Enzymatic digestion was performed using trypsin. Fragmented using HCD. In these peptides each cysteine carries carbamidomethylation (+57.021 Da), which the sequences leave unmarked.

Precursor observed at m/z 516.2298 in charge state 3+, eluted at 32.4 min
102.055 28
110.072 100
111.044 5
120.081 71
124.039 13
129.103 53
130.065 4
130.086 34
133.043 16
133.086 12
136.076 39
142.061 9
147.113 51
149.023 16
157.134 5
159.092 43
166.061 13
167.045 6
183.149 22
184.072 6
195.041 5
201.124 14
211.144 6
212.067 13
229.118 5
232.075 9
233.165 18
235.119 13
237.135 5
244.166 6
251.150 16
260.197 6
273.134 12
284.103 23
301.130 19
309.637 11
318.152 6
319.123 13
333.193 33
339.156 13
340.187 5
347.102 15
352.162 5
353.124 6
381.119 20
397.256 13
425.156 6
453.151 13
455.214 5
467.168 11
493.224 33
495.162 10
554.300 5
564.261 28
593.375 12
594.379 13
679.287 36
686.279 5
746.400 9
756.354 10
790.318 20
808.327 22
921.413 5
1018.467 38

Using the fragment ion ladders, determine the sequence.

The precursor ion (m/z 516.2298, charge 3+) has a neutral mass of 1545.668 Da.

y series, reading in from the C-terminus, initial value water plus a proton (19.018):
y1 147.113: +128.095 = K
y2 333.193: +186.080 = W
y3 493.224: +160.031 = C(+57.02)
y4 564.261: +71.037 = A
y5 679.287: +115.026 = D
y6 808.327: +129.040 = E
y7 921.413: +113.086 = L/I
y8 1018.467: +97.054 = P
From: last y ion; to: whole peptide (MH+); difference: 528.21 = an open gap

The steps fix [528.21]PLEDACWK, where a mass stands for residues that they leave open. Any L could be I.

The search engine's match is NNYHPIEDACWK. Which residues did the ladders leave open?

The gap of 528.21 is NNYH, calculated 528.208.
Peptide mass: 1545.667 Da (calculated).

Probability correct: 0.99
Fragment annotation:
immonium E	102.055
immonium H	110.072
y1-18	129.103
y1-17	130.086
immonium C(cam)	133.043
immonium Y	136.076
y1	147.113
immonium W	159.092
PI-28 internal	183.149
PI internal	211.144
b2-17	212.067
AC internal	232.075
HP internal	235.119
YH-28 internal	273.134
YH internal	301.130
y2	333.193
PIE internal	340.187
DAC internal	347.102
PIED internal	455.214
y3	493.224
y4	564.261
y5	679.287
PIEDAC internal	686.279
y6-18	790.318
y6	808.327
y7	921.413
y8	1018.467